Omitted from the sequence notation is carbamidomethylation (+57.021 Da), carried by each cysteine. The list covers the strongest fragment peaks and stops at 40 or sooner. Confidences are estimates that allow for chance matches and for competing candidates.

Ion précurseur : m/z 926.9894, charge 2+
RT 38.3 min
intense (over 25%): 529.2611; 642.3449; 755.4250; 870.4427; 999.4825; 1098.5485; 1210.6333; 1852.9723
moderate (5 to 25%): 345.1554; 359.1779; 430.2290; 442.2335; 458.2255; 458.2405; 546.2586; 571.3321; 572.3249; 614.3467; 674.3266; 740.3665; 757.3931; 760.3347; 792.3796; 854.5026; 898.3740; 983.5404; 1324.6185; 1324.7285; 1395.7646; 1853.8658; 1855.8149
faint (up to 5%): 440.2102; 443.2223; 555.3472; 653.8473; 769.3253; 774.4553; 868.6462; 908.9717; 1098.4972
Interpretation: SPTTAAIIVEPVQGEGGAR
Match confidence: fairly confident, 90%
Calculated monoisotopic mass: 1851.9690 Da; Backbone bonds with an ion: 8 of 18; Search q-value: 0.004; Source protein: Acetylornithine aminotransferase 2 (argD2, Q9A652); Organism: Caulobacter vibrioides; Observed mass: 1851.964 Da; Specificity: one end was not made by the enzyme
Matched peaks: p = 1852.9723, b7 = 642.3449, b6 = 529.2611, y10 = 999.4825, y9 = 870.4427, y11 = 1098.5485, b8 = 755.4250, y13 = 1324.7285, b5 = 458.2255, y7 = 674.3266, a7 = 614.3467, b10 = 983.5404, b9 = 854.5026, y6 = 546.2586, y14 = 1395.7646, a5 = 430.2290, y13-H2O²⁺ = 653.8473, b5-H2O = 440.2102

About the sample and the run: The sample was taken from Caulobacter vibrioides NA1000. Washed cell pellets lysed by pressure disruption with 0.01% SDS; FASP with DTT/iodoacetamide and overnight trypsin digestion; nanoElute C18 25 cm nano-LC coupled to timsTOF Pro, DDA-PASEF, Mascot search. The sample: strain: NA1000; material: whole cells. Protease used: trypsin. Instrument = timsTOF Pro.